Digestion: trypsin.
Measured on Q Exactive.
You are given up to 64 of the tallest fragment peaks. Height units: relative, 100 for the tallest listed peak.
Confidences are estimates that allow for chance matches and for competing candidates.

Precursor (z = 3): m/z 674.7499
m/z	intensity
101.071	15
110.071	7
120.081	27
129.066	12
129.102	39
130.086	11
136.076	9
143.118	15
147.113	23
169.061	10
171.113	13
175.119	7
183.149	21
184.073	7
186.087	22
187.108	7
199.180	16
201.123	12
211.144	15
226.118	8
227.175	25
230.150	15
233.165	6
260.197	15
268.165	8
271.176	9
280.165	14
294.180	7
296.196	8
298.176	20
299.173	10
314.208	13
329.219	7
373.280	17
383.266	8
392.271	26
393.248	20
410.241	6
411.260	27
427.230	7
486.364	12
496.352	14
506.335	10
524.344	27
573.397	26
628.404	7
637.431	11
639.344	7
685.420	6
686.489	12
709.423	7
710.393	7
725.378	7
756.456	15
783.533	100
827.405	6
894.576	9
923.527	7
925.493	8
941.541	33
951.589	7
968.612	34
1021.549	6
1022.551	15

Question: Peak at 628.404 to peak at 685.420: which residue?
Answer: Between the peaks lies a gap of 57.016, matching glycine (G), for which the residue mass is 57.021.

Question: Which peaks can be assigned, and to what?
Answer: 147.113 -> y1, 260.197 -> y2, 373.280 -> y3, 486.364 -> y4, 573.397 -> y5, 686.489 -> y6, 783.533 -> y7, 392.271 -> y7^2, 968.612 -> y9, 230.150 -> b2, 329.219 -> b3, 628.404 -> b6, 685.420 -> b7, 756.456 -> b8, 941.541 -> b11, 129.102 -> y1-H2O, 130.086 -> y1-NH3, 383.266 -> y7-H2O^2, 894.576 -> y8-NH3, 951.589 -> y9-NH3, 923.527 -> b11-H2O, 129.066 -> internal GA, 143.118 -> internal LG-CO, 171.113 -> internal LG, 183.149 -> internal PL-CO, 186.087 -> internal GQ, 187.108 -> internal VS, 199.180 -> internal LL-CO, 201.123 -> internal LS, 211.144 -> internal PL, 226.118 -> internal QP, 227.175 -> internal LL, 280.165 -> internal PLS-H2O, 296.196 -> internal LSL-H2O, 298.176 -> internal PLS, 299.173 -> internal IGQ, 314.208 -> internal LSL, 411.260 -> internal PLSL, 524.344 -> internal PLSLL, 637.431 -> internal PLSLLL, 101.071 -> imm(Q)

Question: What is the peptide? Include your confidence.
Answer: TKVSVLGAAGGIGQPLSLLLK
Conf.: high, 99%

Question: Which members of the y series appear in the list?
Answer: y1, y2, y3, y4, y5, y6, y7 and y9.

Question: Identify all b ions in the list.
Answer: b2, b3, b6, b7, b8 and b11.

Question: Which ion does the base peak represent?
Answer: m/z 783.533, ion y7, the last 7 residues (PLSLLLK), charge 1+.